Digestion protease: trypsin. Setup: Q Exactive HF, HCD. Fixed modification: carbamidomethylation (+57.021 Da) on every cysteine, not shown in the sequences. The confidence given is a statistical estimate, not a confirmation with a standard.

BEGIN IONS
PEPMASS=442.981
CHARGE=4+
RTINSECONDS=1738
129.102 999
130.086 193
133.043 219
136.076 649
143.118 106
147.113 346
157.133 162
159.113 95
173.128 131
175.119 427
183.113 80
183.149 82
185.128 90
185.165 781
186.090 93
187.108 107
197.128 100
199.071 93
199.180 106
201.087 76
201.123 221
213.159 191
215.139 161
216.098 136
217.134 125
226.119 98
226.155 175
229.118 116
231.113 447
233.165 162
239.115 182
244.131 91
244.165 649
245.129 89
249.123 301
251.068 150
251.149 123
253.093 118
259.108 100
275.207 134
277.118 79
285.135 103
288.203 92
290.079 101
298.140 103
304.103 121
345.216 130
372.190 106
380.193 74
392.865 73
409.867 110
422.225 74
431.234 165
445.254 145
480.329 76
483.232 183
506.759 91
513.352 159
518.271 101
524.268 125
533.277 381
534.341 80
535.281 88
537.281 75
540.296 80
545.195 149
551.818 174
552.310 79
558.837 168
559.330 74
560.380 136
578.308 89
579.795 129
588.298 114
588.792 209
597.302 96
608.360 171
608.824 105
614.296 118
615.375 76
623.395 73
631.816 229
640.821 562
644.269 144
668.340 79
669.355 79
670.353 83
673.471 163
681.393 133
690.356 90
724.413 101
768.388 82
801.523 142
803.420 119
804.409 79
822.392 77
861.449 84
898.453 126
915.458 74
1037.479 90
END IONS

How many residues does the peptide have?
Its length is 15 residues.

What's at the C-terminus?
Lysine, symbol K.

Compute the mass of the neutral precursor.
The calculation (m/z − 1.00728) × 4 returns 1767.895 Da.

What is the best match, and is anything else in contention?
- EFLVSQGFHEIHTPK, probability 99%

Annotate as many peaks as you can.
{"y1-H2O+": 129.102, "y1-NH3+": 130.086, "y1+": 147.113, "y2-H2O+": 226.155, "y2+": 244.165, "a2+": 249.123, "b2-H2O+": 259.108, "b2+": 277.118, "y3+": 345.216, "b3-H2O+": 372.190, "int HEI": 380.193, "y7-H2O++": 422.225, "y7++": 431.234, "y9-H2O++": 524.268, "y9++": 533.277, "y10-H2O++": 588.298, "y10-NH3++": 588.792, "y10++": 597.302, "y11-H2O++": 631.816, "y11++": 640.821, "y12++": 690.356, "y7+": 861.449}

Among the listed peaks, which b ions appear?
b2.

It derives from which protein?
Aspartate--tRNA ligase, cytoplasmic (pdam_00004900, A0A3M6TLW8, Pocillopora damicornis), residues 281 to 295 (not unique: other genes encoding it, 1).